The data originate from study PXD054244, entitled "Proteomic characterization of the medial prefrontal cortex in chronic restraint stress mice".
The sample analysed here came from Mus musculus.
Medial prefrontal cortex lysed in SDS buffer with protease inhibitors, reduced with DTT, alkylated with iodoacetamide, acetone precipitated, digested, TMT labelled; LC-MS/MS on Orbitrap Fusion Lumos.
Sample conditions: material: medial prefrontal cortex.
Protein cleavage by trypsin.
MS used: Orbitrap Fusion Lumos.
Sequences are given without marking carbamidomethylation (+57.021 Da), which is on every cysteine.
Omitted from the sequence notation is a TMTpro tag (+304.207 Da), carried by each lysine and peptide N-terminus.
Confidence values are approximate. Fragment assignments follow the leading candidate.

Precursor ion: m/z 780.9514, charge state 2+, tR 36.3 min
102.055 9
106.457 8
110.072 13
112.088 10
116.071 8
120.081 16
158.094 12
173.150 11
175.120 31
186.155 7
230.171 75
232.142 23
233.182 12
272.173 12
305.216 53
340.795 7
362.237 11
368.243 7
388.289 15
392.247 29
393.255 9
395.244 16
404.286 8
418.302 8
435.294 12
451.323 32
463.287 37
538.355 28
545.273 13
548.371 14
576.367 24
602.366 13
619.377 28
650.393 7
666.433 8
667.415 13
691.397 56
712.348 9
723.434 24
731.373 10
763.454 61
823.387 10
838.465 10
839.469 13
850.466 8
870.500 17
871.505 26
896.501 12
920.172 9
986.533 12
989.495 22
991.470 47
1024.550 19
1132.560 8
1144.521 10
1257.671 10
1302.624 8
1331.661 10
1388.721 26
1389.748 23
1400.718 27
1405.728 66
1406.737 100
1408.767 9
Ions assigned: [(451.323, "y1"), (538.355, "y2"), (723.434, "y4"), (870.500, "y5"), (392.247, "b1"), (463.287, "b2"), (576.367, "b3"), (691.397, "b4"), (838.465, "b5"), (435.294, "a2"), (548.371, "a3"), (120.081, "imm(F)"), (305.216, "cleaved tag")]
Proposed sequence: SALDFGQSK (confidence 0.99)
Modifications: only the fixed ones
Molecular formula: C57[13C]14H115N13[15N]4O21
Theoretical neutral mass: 1559.8805 Da
Mass error: +5.0 ppm
Matched intensity: 27%
Bond coverage: 7 of 8
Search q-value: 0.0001
Protein match: Reticulon-3 (Rtn3, Q9ES97)
Location: 199-207
Taxon: Mus musculus
Precursor neutral mass: 1559.888 Da